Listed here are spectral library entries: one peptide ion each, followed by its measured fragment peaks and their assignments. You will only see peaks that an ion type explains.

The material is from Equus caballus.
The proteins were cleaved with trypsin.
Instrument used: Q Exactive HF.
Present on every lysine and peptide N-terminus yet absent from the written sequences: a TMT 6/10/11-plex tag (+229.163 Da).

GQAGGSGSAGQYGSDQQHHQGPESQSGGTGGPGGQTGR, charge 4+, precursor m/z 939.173
110.072 203 H immonium
136.076 651 Y immonium
159.076 111 int SA
175.119 110 y1
186.087 239 int GQ
216.098 134 int SQ
232.140 133 y2
257.124 139 int QQ
333.188 157 y3
336.674 330 y7²⁺
415.250 297 b2
486.287 359 b3
518.268 167 y5
543.308 262 b4
575.289 224 y6
600.330 495 b5
672.342 626 y7
687.362 432 b6
729.363 408 y8
744.383 606 b7
786.385 869 y9
803.419 181 a8
813.405 431 b8-H2O
831.415 766 b8
874.458 140 a9
887.433 257 y10
902.453 590 b9
926.421 150 y20²⁺
944.455 364 y11
959.474 606 b10
994.952 155 y21²⁺
1001.475 776 y12
1020.460 112 b19²⁺
1059.539 152 a11
1070.497 116 b11-NH3
1084.488 127 b20²⁺
1087.533 733 b11
1088.508 999 y13
1112.999 127 b21²⁺
1216.567 160 y14
1224.036 114 y25²⁺
1250.595 129 b12
1252.546 389 y26²⁺
1303.598 250 y15
1334.081 353 y27²⁺
1426.617 136 y29²⁺
1509.676 133 b15
1529.694 120 y17
1586.715 476 y18
1697.754 128 y19-NH3
1714.773 197 y19
1851.832 184 y20
Conf.: 99%

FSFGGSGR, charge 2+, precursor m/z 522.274
112.087 193 R-NH3 immonium
120.081 184 F immonium
157.108 44 y1-H2O
158.092 400 y1-NH3
175.119 614 y1
215.114 163 y2-NH3
230.170 999 cleaved tag
232.140 53 y2
302.146 49 y3-NH3
349.243 155 a1
359.167 40 y4-NH3
377.238 191 b1
416.189 37 y5-NH3
433.215 99 y5
436.275 38 a2
446.259 38 b2-H2O
464.270 164 b2
513.272 80 parent-H2O²⁺
563.257 57 y6-NH3
580.283 79 y6
583.343 101 a3
611.337 97 b3
650.288 37 y7-NH3
667.316 285 y7
668.360 149 b4
697.388 37 a5
725.381 191 b5
784.418 77 a6
812.411 103 b6
Conf.: 99%